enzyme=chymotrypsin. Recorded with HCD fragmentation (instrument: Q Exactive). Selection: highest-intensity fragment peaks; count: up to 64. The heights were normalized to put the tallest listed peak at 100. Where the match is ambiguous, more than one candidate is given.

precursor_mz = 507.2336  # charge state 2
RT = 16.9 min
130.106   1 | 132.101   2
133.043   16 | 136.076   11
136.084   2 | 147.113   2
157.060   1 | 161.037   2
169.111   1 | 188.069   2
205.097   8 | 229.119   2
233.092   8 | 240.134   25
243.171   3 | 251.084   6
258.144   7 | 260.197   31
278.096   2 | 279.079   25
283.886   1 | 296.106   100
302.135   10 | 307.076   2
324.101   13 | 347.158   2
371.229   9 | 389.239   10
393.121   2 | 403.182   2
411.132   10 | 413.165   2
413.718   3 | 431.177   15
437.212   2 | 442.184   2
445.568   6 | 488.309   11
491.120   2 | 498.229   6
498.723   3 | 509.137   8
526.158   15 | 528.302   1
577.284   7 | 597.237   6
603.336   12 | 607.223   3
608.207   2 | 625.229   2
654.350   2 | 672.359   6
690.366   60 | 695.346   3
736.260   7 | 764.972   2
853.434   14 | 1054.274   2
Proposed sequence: C(cam)YSDVEKL (prob. 99%)
PTMs: carbamidomethylation on C1
Theoretical neutral mass: 1012.4535 Da
Explained intensity: 79%
Precursor neutral mass: 1012.453 Da
Fragment matches:
132.101 → y1
260.197 → y2
389.239 → y3
488.309 → y4
603.336 → y5
690.366 → y6
853.434 → y7
324.101 → b2
411.132 → b3
526.158 → b4
625.229 → b5
243.171 → y2-NH3
371.229 → y3-H2O
672.359 → y6-H2O
393.121 → b3-H2O
607.223 → b5-H2O
736.260 → b6-H2O
133.043 → a1
296.106 → a2
597.237 → a5
498.229 → prec-H2O++
498.723 → prec-NH3++
229.119 → int(VE)
240.134 → int(EK-H2O)
258.144 → int(EK)
302.135 → int(SDV)
431.177 → int(SDVE)
136.076 → imm Y